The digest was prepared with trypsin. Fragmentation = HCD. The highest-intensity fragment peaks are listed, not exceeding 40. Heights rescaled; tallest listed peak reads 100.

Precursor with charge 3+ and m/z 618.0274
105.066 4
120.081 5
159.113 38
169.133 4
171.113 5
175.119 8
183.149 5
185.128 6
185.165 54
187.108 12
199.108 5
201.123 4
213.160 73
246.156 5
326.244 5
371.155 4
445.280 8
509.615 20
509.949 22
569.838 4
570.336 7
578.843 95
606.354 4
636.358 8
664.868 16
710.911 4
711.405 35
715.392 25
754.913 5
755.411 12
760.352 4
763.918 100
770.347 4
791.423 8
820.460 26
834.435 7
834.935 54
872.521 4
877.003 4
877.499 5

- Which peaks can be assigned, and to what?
  m/z 171.113: int LG
m/z 175.119: y1
m/z 185.165: a2
m/z 199.108: int PT
m/z 213.160: b2
m/z 326.244: b3
m/z 371.155: int PTGN[Deamidated]
m/z 509.615: y14³⁺
m/z 509.949: y14³⁺+i
m/z 569.838: y10-H2O²⁺
m/z 570.336: y10-NH3²⁺
m/z 578.843: y10²⁺
m/z 636.358: y11²⁺
m/z 664.868: y12²⁺
m/z 715.392: y13²⁺
m/z 754.913: y14-H2O²⁺
m/z 755.411: y14-NH3²⁺
m/z 763.918: y14²⁺
m/z 820.460: y15²⁺
m/z 872.521: y8
m/z 877.003: y16²⁺
m/z 877.499: y16²⁺+i

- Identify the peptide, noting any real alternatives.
  * VLLPTGN[Deamidated]QRAELTLGLR	probable